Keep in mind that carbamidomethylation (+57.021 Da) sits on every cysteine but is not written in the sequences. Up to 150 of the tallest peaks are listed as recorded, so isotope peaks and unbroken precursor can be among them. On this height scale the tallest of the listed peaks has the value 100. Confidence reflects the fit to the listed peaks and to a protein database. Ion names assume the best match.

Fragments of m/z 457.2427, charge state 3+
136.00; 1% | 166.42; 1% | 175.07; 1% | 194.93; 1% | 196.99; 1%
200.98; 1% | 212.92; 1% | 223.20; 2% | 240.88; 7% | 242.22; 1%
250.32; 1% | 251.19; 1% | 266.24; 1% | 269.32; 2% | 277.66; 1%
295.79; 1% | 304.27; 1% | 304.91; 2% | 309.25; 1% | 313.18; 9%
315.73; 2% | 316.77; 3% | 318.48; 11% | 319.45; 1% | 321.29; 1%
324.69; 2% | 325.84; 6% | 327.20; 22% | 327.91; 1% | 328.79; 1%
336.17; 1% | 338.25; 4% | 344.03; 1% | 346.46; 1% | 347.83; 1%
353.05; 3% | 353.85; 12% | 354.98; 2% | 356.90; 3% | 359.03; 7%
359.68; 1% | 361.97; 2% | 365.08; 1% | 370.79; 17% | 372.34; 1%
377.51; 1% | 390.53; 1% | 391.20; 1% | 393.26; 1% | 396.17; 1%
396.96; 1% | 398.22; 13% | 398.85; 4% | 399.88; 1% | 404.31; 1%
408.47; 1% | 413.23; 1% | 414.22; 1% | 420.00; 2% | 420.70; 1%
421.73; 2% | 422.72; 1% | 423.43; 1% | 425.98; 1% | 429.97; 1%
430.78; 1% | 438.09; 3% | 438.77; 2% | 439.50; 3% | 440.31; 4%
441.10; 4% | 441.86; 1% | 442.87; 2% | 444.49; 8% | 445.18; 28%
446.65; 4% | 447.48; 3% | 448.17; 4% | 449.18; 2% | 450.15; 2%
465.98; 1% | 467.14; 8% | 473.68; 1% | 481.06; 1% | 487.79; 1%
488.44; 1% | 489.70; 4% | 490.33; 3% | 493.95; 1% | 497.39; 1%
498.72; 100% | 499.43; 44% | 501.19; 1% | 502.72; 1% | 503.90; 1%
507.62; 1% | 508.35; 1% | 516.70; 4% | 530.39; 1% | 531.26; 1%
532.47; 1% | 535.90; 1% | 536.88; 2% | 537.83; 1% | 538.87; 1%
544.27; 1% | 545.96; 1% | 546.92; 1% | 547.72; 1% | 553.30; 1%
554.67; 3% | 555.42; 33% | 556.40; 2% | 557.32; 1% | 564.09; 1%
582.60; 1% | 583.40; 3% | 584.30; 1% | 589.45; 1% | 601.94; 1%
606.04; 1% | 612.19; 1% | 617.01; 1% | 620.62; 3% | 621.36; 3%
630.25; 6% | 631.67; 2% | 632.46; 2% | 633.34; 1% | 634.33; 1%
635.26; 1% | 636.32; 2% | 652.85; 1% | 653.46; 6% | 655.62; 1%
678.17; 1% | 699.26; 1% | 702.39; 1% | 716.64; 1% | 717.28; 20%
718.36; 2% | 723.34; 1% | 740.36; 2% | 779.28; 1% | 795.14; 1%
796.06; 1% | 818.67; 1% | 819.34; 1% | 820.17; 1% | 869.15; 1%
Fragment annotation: b(6)^2 = 327.20 | y(5) = 717.28 | b(7)^2 = 370.79 | y(3) = 467.14 | y(4) = 630.25 | b(6) = 653.46 | b(4)-17 = 440.31 | y(2) = 338.25 | b(9)^2 = 516.70 | y(10)^2 = 621.36 | b(7) = 740.36 | y(5) 13C = 718.36
Candidate peptides:
1. KKAEPVSYEYR (99%)
PTMs: none | Calculated monoisotopic mass: 1368.7038 Da | Precursor error: +1.8 ppm | Share of listed intensity explained: 18% | Bond coverage: 5 of 10 | Measured neutral mass: 1368.706 Da

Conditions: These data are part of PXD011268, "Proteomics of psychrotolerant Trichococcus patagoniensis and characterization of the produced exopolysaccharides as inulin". In terms of species, the sample is from Trichococcus patagoniensis. Sample conditions: strain: DSM 18806T; material: cells; treatment: growth at 30 °C; extract: French press lysate, in-gel tryptic digest; fraction: gel slice a. Digestion of the proteins employed trypsin. Tandem mass spectra were obtained on LTQ Orbitrap by means of CID fragmentation. Fragments were measured at unit resolution, so match them within 0.5 m/z.